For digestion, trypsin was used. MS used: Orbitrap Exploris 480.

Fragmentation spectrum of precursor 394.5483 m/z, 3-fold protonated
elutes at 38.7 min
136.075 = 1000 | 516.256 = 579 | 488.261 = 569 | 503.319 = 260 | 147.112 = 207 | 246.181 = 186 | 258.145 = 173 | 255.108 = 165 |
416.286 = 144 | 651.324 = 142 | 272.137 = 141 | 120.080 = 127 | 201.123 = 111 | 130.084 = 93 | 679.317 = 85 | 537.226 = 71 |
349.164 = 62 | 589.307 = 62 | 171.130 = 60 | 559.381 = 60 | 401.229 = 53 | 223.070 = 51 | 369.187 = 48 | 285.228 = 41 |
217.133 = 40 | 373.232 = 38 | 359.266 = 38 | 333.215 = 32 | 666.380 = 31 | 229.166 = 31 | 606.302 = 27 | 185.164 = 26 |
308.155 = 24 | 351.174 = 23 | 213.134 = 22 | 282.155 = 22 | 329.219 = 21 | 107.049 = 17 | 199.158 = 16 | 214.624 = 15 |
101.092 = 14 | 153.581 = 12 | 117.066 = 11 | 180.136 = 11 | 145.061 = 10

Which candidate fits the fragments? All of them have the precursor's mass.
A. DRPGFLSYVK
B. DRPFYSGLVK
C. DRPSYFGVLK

Candidate B, DRPFYSGLVK.

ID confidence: very strong
Peak annotations: {"int SG-CO": 117.066, "immonium F": 120.080, "immonium Y": 136.075, "int SG": 145.061, "y1": 147.112, "y3++": 180.136, "y2": 246.181, "b2-NH3": 255.108, "int SGL": 258.145, "b2": 272.137, "b3-H2O": 351.174, "y3": 359.266, "b3": 369.187, "int RPF": 401.229, "y4": 416.286, "a4": 488.261, "y5": 503.319, "b4": 516.256, "a5": 651.324, "y6": 666.380, "b5": 679.317}